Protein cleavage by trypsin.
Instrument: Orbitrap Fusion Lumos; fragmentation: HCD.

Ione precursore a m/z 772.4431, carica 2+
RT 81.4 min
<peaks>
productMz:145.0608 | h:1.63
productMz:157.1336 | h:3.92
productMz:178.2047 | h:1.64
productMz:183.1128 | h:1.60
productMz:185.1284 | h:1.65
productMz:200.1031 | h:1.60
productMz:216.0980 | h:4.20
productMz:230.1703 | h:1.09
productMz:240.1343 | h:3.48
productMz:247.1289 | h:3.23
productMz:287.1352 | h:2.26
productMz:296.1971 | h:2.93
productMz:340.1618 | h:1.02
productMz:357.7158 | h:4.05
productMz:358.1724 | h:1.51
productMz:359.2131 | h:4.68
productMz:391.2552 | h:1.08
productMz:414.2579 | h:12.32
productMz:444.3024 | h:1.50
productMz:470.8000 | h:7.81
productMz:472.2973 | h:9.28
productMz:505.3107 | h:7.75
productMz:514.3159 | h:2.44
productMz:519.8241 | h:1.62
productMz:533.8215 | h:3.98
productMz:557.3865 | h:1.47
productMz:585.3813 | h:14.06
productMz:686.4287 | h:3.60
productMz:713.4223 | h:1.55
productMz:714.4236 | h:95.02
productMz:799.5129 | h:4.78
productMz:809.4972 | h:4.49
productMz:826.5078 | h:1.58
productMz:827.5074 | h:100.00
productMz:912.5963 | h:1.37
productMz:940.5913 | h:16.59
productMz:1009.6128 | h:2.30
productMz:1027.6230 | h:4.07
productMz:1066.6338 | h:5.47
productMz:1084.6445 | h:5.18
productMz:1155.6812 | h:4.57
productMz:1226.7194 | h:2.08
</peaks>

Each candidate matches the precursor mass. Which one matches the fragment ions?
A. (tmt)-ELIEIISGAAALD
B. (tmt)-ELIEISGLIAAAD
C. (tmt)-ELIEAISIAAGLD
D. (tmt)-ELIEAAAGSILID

It is A, (tmt)-ELIEIISGAAALD. Matched b and y ions per candidate: 11 for A, 6 for B, 5 for C and 5 for D.

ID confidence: secure, 99%
Matched peaks:
int. SG	145.06
int. AL-CO	157.13
int. AL	185.13
int. GAA	200.10
int. SGA	216.10
intact tag	230.17
y2	247.13
int. SGAA	287.14
b1	359.21
a2	444.30
b2	472.30
a3	557.39
b3	585.38
a4	686.43
b4	714.42
a5	799.51
b5-H2O	809.50
b5	827.51
a6	912.60
b6	940.59
b7-H2O	1009.61
b7	1027.62
b8-H2O	1066.63
b8	1084.64
b9	1155.68
b10	1226.72